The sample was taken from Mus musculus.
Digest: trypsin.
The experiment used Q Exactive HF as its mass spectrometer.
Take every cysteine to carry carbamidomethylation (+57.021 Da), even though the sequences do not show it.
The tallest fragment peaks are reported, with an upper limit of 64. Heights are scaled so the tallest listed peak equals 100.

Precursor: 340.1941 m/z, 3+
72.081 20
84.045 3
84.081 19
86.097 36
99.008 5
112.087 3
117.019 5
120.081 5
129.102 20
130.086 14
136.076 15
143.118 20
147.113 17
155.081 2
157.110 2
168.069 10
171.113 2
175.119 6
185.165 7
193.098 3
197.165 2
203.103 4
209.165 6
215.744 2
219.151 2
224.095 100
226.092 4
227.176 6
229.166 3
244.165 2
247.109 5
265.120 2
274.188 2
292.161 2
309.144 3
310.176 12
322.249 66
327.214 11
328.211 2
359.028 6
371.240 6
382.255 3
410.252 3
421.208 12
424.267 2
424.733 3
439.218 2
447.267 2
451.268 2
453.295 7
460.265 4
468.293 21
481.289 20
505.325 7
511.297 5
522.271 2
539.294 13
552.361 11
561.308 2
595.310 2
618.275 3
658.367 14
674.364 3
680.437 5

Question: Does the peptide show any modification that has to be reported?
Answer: No.

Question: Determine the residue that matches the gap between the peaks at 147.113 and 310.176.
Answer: Observed difference: 163.063. Matching residue: tyrosine (Y). Residue mass: 163.063.

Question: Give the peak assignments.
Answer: 147.113 y(1), 310.176 y(2), 439.218 y(3), 595.310 y(5), 424.733 y(7)(2+), 171.113 b(2), 327.214 b(3), 424.267 b(4), 481.289 b(5), 129.102 y(1)-H2O, 130.086 y(1)-NH3, 421.208 y(3)-H2O, 143.118 a(2), 453.295 a(5), 410.252 int. RPGV, 72.081 imm V, 84.045 imm E-H2O, 84.081 imm K-NH3, 86.097 imm L/I, 112.087 imm R-NH3, 136.076 imm Y

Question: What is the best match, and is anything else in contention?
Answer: GLRPGVEYK
Confidence: high, 99%
Alternative assignments: none found

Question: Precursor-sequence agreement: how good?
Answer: The m/z calculates to 340.1942, so the error is -0.3 ppm.